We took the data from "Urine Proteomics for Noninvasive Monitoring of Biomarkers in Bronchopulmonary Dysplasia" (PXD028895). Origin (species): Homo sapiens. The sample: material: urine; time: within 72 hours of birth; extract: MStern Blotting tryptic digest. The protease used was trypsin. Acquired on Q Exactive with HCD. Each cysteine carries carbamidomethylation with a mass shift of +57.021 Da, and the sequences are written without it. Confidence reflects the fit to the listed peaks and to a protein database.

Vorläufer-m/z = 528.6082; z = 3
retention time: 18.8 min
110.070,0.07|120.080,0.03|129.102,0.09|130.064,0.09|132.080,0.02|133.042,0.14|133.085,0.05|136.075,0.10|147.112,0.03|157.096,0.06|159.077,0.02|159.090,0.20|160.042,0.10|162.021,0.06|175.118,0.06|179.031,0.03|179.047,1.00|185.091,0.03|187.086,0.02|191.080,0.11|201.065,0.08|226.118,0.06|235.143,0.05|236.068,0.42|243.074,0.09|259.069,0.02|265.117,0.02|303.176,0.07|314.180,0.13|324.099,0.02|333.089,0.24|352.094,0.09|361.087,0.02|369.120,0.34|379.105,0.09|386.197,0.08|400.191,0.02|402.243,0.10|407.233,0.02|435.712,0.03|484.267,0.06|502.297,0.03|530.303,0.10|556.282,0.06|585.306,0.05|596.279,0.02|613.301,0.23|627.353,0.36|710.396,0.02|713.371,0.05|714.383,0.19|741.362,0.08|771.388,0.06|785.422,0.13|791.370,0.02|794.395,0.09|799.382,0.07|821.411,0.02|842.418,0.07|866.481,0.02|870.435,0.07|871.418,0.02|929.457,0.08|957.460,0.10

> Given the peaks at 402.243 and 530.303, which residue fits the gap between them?
Gap 128.060: glutamine (Q), residue mass 128.059.

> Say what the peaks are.
175.12: y1 +R, 303.18: y3 +AG, 402.24: y4 +V, 530.30: y5 +Q, 627.35: y6 +P, 314.18: y6^2, 714.38: y7 +S, 785.42: y8 +A, 556.28: b5, 613.30: b6 +G, 799.38: b7 +W, 400.19: b7^2, 435.71: b8^2 +A, 596.28: b6-17, 585.31: a6, 771.39: a7, 159.09: imm W

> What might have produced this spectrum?
  RPSSQGWASPQVAGR | very high

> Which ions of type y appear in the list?
y1, y3, y4, y5, y6, y7 and y8.